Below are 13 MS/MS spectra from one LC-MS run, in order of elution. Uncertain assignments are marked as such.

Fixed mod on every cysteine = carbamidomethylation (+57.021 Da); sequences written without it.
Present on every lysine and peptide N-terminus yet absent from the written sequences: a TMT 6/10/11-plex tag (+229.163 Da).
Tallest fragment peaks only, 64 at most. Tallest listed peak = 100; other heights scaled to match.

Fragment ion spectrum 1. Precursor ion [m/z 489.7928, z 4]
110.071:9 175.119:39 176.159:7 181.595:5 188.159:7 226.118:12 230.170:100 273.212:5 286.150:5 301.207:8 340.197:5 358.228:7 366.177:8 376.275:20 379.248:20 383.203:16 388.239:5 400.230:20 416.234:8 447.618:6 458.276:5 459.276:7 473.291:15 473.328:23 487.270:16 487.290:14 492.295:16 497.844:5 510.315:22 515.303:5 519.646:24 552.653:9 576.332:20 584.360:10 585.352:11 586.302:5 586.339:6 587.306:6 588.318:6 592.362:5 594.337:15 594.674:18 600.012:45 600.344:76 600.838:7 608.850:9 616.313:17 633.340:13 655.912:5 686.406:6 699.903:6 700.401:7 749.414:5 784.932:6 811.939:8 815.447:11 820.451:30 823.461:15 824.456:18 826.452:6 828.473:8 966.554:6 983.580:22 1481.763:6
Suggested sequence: AGEEKPEKPQR
Assignment confidence: firm
Bond coverage: 8 of 10; Observed mass: 1955.142 Da; Order taken from the database: P6-E7, P9-Q10
Ion assignments: y1 = 175.119; y3 = 400.230; y4 2+ = 379.248; y6 = 983.580; y6 2+ = 492.295; y7 3+ = 447.618; y10 2+ = 828.473; y10 3+ = 552.653; b1 = 301.207; b2 = 358.228; b3 = 487.270; b4 = 616.313; b5 2+ = 487.290; b8 3+ = 519.646; y2-NH3 = 286.150; y3-NH3 = 383.203; y6-NH3 = 966.554; a1 = 273.212; a3 = 459.276; a4 = 588.318; internal EKP = 584.360; whole tag = 230.170

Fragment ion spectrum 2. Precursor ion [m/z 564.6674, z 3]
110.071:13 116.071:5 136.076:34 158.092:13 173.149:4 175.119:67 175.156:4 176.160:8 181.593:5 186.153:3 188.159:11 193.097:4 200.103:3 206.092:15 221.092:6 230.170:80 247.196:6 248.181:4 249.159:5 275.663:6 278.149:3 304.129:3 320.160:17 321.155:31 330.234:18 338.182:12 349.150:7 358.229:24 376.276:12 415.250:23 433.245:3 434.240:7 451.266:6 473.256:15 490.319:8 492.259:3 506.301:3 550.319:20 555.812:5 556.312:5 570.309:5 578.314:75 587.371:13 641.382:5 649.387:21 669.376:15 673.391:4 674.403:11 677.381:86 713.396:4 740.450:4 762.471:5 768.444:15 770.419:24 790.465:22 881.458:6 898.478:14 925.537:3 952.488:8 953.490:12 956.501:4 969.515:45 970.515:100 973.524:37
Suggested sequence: QDPVVHLSPNK
Assignment confidence: good
Bond coverage: 9 of 10; Observed mass: 1690.980 Da; Order taken from the database: H6-L7
Ion assignments: y1 = 376.276; y2 = 490.319; y3 = 587.371; y4 = 674.403; b1 = 358.229; b2 = 473.256; b3 = 570.309; b4 = 669.376; b5 = 768.444; a1 = 330.234; a4 = 641.382; a5 = 740.450; imm. H = 110.071; whole tag = 230.170

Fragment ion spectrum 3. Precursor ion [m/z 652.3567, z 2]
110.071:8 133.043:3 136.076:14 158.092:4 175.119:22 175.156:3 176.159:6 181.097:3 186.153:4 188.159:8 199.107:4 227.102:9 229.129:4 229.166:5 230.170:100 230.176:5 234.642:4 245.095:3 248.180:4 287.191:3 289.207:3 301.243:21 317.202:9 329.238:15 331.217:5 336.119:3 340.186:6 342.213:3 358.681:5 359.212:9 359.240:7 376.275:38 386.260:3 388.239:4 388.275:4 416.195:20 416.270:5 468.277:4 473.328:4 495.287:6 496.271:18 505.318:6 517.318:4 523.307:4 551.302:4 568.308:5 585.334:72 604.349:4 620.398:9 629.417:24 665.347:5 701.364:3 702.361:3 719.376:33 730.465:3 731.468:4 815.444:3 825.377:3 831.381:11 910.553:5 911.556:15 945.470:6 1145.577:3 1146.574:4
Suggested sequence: SVTSDPELAR
Assignment confidence: firm
Bond coverage: 7 of 9; Observed mass: 1302.699 Da; Order taken from the database: P6-E7, L8-A9
Ion assignments: y1 = 175.119; y3 = 359.240; y5 = 585.334; b1 = 317.202; b2 = 416.270; b3 = 517.318; b4 = 604.349; b5 = 719.376; b7 = 945.470; y1-NH3 = 158.092; y2-NH3 = 229.129; y3-NH3 = 342.213; y5-NH3 = 568.308; b5-H2O = 701.364; a1 = 289.207; a2 = 388.275; internal PEL = 340.186; whole tag = 230.170

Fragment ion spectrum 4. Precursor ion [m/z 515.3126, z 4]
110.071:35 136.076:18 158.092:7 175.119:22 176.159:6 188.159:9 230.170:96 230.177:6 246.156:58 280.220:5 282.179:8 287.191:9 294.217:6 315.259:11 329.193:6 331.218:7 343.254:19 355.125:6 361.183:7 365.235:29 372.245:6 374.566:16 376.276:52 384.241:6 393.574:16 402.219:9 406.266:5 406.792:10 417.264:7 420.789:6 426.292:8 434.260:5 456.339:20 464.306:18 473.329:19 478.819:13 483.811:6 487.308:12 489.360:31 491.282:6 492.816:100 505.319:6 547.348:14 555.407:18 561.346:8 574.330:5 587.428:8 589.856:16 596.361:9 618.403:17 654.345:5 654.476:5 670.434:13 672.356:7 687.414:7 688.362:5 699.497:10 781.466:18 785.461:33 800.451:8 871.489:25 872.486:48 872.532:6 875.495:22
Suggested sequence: KPGVSGHGVYELK
Assignment confidence: firm
Bond coverage: 10 of 12; Source protein: E3 ubiquitin-protein ligase (UBR1, A0A8D1QW40); Organism: Sus scrofa; Observed mass: 2057.221 Da; Order taken from the database: P2-V4
Ion assignments: y1 = 376.276; y2 = 489.360; y3 = 618.403; y4 = 781.466; b1 = 587.428; b1 2+ = 294.217; b4 2+ = 420.789; b5 2+ = 464.306; b6 2+ = 492.816; b7 2+ = 561.346; b7 3+ = 374.566; b8 2+ = 589.856; b8 3+ = 393.574; b6-H2O 2+ = 483.811; imm. H = 110.071; imm. Y = 136.076; whole tag = 230.170
Another precursor seems to contribute: LLVDDAR/2 at m/z 515.81, with y1 = 175.119; y2 = 246.156; y3 = 361.183; b2 = 456.339; b3 = 555.407; b4 = 670.434; y6 = 688.362; b5 = 785.461

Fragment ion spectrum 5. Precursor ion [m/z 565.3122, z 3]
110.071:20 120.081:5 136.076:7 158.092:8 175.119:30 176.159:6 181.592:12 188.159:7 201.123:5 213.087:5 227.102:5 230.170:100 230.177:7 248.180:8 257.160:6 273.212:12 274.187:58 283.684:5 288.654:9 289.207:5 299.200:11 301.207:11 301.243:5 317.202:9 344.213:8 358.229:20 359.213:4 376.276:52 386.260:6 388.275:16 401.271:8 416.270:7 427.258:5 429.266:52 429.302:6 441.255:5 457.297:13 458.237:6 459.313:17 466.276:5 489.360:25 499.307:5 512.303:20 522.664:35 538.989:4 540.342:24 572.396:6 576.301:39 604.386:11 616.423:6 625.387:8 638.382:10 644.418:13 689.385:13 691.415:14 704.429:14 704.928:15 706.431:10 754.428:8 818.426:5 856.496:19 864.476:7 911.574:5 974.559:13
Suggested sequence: QAM[Oxidation]LENASDIK
Assignment confidence: firm
Bond coverage: 9 of 10; Observed mass: 1692.915 Da; Order taken from the database: N6-A7
Ion assignments: y1 = 376.276; y2 = 489.360; y3 = 604.386; y4 = 691.415; b1 = 358.229; b2 = 429.266; b3 = 576.301; b4 = 689.385; b5 = 818.426; b3-CH4SO = 512.303; b4-CH4SO = 625.387; b5-CH4SO = 754.428; a2 = 401.271; whole tag = 230.170

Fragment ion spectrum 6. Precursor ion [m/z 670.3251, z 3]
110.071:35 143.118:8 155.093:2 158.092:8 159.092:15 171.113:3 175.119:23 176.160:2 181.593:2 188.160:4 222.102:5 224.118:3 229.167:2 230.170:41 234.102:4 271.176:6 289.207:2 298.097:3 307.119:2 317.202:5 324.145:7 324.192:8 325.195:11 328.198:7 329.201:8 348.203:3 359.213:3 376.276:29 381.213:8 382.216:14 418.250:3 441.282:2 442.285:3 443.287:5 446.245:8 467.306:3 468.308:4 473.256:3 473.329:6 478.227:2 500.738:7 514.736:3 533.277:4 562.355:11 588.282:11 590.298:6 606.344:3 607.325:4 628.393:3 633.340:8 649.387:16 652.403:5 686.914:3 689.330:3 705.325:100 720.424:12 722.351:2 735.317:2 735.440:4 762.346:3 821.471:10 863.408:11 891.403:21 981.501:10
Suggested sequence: SESGDWHCTASWK
Assignment confidence: firm
Bond coverage: 12 of 12; Observed mass: 2007.953 Da; Order taken from the database: none
Ion assignments: y1 = 376.276; y2 = 562.355; y3 = 649.387; y3 2+ = 325.195; y4 = 720.424; y5 = 821.471; y6 = 981.501; b1 = 317.202; b2 = 446.245; b3 = 533.277; b4 = 590.298; b5 = 705.325; b6 = 891.403; b7 2+ = 514.736; a1 = 289.207; a2 = 418.250; a6 = 863.408; internal HC = 298.097; internal WH = 324.145; imm. H = 110.071; imm. W = 159.092; whole tag = 230.170

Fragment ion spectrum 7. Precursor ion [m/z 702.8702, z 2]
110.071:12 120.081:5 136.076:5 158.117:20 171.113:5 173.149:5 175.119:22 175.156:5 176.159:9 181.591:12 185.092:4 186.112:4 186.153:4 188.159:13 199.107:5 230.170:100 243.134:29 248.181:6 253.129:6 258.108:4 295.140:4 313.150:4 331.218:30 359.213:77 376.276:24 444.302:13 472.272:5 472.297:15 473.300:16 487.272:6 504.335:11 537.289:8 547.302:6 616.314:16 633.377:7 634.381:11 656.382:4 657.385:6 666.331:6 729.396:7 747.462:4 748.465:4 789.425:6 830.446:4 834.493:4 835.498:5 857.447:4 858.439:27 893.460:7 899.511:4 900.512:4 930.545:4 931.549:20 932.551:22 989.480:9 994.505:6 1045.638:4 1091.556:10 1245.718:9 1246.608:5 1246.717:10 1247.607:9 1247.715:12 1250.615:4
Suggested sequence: EQELEMLQR
Assignment confidence: firm
Bond coverage: 7 of 8; Observed mass: 1403.726 Da; Order taken from the database: L7-Q8
Ion assignments: y1 = 175.119; y4 = 547.302; y6 = 789.425; b1 = 359.213; b2 = 487.272; b3 = 616.314; b4 = 729.396; b5 = 858.439; b6 = 989.480; a1 = 331.218; a5 = 830.446; whole tag = 230.170

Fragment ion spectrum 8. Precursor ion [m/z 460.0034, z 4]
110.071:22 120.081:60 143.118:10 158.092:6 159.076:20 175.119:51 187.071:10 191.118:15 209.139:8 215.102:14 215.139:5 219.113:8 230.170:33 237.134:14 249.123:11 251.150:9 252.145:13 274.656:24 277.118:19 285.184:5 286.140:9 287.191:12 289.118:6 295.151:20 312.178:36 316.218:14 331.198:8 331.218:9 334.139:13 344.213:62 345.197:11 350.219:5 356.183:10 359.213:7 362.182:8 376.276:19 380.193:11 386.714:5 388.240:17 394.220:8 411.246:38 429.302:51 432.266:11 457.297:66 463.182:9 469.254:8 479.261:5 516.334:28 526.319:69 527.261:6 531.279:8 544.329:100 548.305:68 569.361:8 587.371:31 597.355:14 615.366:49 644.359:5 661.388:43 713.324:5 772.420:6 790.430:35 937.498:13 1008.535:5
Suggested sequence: GGLSAVDAFEIHVHR
Assignment confidence: firm
Bond coverage: 13 of 14; Observed mass: 1835.984 Da; Order taken from the database: V6-D7
Ion assignments: y1 = 175.119; y2 = 312.178; y3 = 411.246; y4 = 548.305; y4 2+ = 274.656; y5 = 661.388; y5 2+ = 331.198; y6 = 790.430; y7 = 937.498; y7 2+ = 469.254; y8 = 1008.535; b1 = 287.191; b2 = 344.213; b3 = 457.297; b4 = 544.329; b5 = 615.366; y1-NH3 = 158.092; y2-NH3 = 295.151; y3-NH3 = 394.220; y4-NH3 = 531.279; y5-NH3 = 644.359; y6-H2O = 772.420; y6-H2O 2+ = 386.714; b4-H2O = 526.319; b5-H2O = 597.355; a2 = 316.218; a3 = 429.302; a4 = 516.334; a5 = 587.371; internal SA = 159.076; internal DA = 187.071; internal AF-CO = 191.118; internal HV-CO = 209.139; internal VD = 215.102; internal AF = 219.113; internal HV = 237.134; internal FE-CO = 249.123; internal IH = 251.150; internal FE = 277.118; internal AVD = 286.140; internal DAF = 334.139; internal IHV = 350.219; internal EIH-H2O = 362.182; internal EIH = 380.193; internal DAFE = 463.182; internal EIHV = 479.261; internal FEIH = 527.261; imm. H = 110.071; imm. F = 120.081; whole tag = 230.170

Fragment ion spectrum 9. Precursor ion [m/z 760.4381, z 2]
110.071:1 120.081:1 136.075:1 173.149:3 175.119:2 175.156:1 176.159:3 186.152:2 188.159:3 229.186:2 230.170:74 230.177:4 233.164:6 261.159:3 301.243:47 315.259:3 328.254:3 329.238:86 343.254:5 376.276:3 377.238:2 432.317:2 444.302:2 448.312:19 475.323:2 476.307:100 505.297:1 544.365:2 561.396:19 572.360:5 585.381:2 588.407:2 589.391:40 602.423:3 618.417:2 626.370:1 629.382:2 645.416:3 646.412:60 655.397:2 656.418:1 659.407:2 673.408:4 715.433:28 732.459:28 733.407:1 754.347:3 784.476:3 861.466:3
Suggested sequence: FLQDGAPWK
Assignment confidence: tentative
Observed mass: 1518.862 Da
Ion assignments: y1 = 376.276; y3 = 659.407; b1 = 377.238; b4 = 733.407; b6 = 861.466; imm. F = 120.081; whole tag = 230.170

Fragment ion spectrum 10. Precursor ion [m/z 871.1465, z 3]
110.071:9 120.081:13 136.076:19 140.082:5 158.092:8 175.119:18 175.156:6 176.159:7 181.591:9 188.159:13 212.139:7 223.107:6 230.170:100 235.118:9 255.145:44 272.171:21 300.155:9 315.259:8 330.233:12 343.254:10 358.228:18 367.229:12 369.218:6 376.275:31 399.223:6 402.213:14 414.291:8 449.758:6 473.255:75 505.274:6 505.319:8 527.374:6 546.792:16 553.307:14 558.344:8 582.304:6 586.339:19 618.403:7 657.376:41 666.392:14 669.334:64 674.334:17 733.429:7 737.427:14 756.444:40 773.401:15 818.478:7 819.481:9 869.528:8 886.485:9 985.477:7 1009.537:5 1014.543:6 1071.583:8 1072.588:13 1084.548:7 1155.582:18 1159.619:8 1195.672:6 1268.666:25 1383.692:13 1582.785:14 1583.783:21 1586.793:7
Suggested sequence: HWIASGQTLLQASQQDLEK
Assignment confidence: good
Bond coverage: 9 of 18; Observed mass: 2610.418 Da; Order taken from the database: S5-Q7, T8-Q15
Ion assignments: y1 = 376.275; y2 = 505.319; y3 = 618.403; y4 = 733.429; b1 = 367.229; b2 = 553.307; b3 = 666.392; b4 = 737.427; b4 2+ = 369.218; b7 = 1009.537; b7 2+ = 505.274; b8-H2O 2+ = 546.792; imm. H = 110.071; whole tag = 230.170
Another precursor seems to contribute: QDIAVISDSYFPR/2 at m/z 870.46, with y1 = 175.119; y2 = 272.171; b2 = 473.255; y4 = 582.304; b3 = 586.339; b4 = 657.376; y5 = 669.334; b5 = 756.444; b6 = 869.528; b8 = 1071.583

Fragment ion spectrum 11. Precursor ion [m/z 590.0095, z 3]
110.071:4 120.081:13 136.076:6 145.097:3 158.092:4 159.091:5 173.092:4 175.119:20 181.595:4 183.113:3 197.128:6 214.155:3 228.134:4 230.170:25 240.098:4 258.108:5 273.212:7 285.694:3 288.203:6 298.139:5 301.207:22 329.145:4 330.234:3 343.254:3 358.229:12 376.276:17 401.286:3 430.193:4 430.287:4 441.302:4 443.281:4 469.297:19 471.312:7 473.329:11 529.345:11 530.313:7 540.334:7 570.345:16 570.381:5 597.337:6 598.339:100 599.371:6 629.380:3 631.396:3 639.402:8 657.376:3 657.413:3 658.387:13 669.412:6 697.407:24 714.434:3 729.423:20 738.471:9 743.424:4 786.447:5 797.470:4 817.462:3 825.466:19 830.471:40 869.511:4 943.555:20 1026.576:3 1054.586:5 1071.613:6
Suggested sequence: APAEVQITAEQLLR
Assignment confidence: firm
Bond coverage: 12 of 13; Source protein: Crooked neck-like protein 1 (CRNKL1, A0A8D0LQ73); Organism: Sus scrofa; Observed mass: 1767.007 Da; Order taken from the database: P2-A3
Ion assignments: y1 = 175.119; y2 = 288.203; y3 = 401.286; y4 = 529.345; y5 = 658.387; y6 = 729.423; y7 = 830.471; y8 = 943.555; y9 = 1071.613; b1 = 301.207; b3 = 469.297; b4 = 598.339; b5 = 697.407; b6 = 825.466; y1-NH3 = 158.092; y9-NH3 = 1054.586; a1 = 273.212; a3 = 441.302; a4 = 570.345; a5 = 669.412; a6 = 797.470; internal TA-CO = 145.097; internal TA = 173.092; internal VQ = 228.134; internal EQ-H2O = 240.098; internal EQ = 258.108; internal PAE = 298.139; internal AEQ = 329.145; internal TAEQ = 430.193; whole tag = 230.170

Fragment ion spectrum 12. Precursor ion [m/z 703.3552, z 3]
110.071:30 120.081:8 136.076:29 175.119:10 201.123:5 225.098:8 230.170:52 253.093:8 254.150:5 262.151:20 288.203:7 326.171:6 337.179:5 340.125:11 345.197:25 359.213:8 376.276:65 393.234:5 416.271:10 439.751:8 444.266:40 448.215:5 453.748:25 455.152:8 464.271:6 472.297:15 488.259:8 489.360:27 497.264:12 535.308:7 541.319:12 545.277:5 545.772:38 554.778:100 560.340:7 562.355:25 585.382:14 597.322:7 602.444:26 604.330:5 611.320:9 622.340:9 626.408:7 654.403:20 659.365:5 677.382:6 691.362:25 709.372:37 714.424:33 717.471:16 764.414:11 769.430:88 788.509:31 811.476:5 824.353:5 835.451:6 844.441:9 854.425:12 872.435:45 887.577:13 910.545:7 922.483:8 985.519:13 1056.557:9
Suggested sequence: ELIEPVLTCFNDADSR
Assignment confidence: good
Bond coverage: 10 of 15; Observed mass: 2107.044 Da; Order taken from the database: L7-C9, F10-D12, A13-D14
Ion assignments: y1 = 175.119; y2 = 262.151; y4 = 448.215; y7 = 824.353; b1 = 359.213; b2 = 472.297; b3 = 585.382; b4 = 714.424; b5 = 811.476; b6 = 910.545; imm. F = 120.081; whole tag = 230.170
Another precursor seems to contribute: DVPIDHSDLVADLLK/3 at m/z 703.41, with y1 = 376.276; b2 = 444.266; y2 = 489.360; b3 = 541.319; y3 = 602.444; b4 = 654.403; y4 = 717.471; b5 = 769.430; y5 = 788.509; y6 = 887.577

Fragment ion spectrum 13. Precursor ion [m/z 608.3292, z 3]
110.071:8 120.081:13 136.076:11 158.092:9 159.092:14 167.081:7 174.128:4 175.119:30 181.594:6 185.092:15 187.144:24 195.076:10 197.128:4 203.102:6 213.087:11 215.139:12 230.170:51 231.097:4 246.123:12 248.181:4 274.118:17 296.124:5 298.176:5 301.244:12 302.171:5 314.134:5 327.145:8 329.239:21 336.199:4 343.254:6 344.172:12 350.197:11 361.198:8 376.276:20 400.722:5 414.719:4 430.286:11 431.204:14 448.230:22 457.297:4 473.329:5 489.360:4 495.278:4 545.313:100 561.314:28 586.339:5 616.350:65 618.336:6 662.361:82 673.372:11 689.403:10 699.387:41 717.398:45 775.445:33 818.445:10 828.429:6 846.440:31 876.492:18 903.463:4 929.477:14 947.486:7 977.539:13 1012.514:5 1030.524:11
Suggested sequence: VTDATETTITISWR
Assignment confidence: firm
Bond coverage: 13 of 13; Observed mass: 1821.966 Da; Order taken from the database: none
Ion assignments: y1 = 175.119; y2 = 361.198; y3 = 448.230; y4 = 561.314; y5 = 662.361; y6 = 775.445; y7 = 876.492; y8 = 977.539; b1 = 329.239; b2 = 430.286; b3 = 545.313; b4 = 616.350; b5 = 717.398; b6 = 846.440; b7 = 947.486; y1-NH3 = 158.092; y2-NH3 = 344.172; y3-NH3 = 431.204; b5-H2O = 699.387; b6-H2O = 828.429; b7-H2O = 929.477; b8-H2O = 1030.524; a1 = 301.244; a5 = 689.403; a6 = 818.445; internal TT-H2O = 185.092; internal TI-CO = 187.144; internal TI-H2O = 197.128; internal TT = 203.102; internal TE-H2O = 213.087; internal TI = 215.139; internal TE = 231.097; internal SW-CO = 246.123; internal SW = 274.118; internal TIS = 302.171; imm. W = 159.092; whole tag = 230.170

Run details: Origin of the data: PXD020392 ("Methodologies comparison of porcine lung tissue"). The analysed material came from Sus scrofa domesticus. The study compares lung proteomes of control pigs and pigs that breathed hydrogen sulfide, using this as a test case for MS2, SPS-MS3 and real-time-search MS3 acquisition of TMT-labelled peptides. All conditions are pooled in one TMT 11-plex, so each run holds a mix of control and H2S samples and differs only in acquisition method. Lung proteins extracted by boiling in SDS/NP-40 lysis buffer, BCA and in-gel quantitation, TMT 11-plex labelling, peptide fractionation, Orbitrap LC-MS with MS2, SPS-MS3 or RTS-MS3 acquisition. Recorded for this sample: material: lung tissue; tmt mix: control and hydrogen sulfide inhalation lung samples; fraction: fraction 4. Digestion protease: trypsin. Recorded with HCD fragmentation (instrument: Orbitrap Fusion Lumos).